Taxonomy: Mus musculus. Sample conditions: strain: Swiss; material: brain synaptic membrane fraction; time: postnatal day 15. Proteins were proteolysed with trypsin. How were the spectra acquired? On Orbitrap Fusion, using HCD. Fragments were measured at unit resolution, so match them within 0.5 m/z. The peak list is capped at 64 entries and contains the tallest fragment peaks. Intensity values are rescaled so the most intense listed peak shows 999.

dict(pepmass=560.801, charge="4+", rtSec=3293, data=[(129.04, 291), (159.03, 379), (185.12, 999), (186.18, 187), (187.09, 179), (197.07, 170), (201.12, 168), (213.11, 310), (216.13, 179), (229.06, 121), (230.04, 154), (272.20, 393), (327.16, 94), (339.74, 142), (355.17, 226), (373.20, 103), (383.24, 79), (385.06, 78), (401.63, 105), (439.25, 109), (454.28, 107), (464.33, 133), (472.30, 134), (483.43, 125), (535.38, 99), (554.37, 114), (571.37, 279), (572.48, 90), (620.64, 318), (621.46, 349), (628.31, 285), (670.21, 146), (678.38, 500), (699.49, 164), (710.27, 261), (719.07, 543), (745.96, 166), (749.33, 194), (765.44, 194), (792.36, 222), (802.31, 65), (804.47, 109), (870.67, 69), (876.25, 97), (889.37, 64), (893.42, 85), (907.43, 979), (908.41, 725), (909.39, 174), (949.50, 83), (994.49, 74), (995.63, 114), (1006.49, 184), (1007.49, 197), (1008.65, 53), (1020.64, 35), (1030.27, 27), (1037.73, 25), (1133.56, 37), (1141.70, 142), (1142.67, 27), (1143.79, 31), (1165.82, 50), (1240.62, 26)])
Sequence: IDNFSKVPVVFTQHGVAEPR 0.99
PTMs: none
Chemical formula: C102H158N28O29
Monoisotopic mass: 2239.1750 Da
Bonds covered: 12 of 19
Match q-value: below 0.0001
From protein: Vacuolar protein sorting 13D (Vps13d, B1ART2)
Residues: 3520-3539
Protein's organism: Mus musculus
Assigned peaks:
m/z 201.12: a2 or y3 2+
m/z 229.06: b2
m/z 272.20: y2
m/z 454.28: y4-H2O
m/z 472.30: y4
m/z 554.37: y5-NH3
m/z 571.37: y5 or y10 2+
m/z 620.64: y11 2+
m/z 628.31: y6
m/z 670.21: y12 2+
m/z 719.07: y13 2+
m/z 765.44: y7
m/z 804.47: b7
m/z 876.25: y16 2+ or b16-H2O 2+
m/z 893.42: y8
m/z 949.50: y17 2+
m/z 994.49: y9
m/z 1006.49: y18 2+
m/z 1141.70: y10
m/z 1142.67: y10 isotope
m/z 1240.62: y11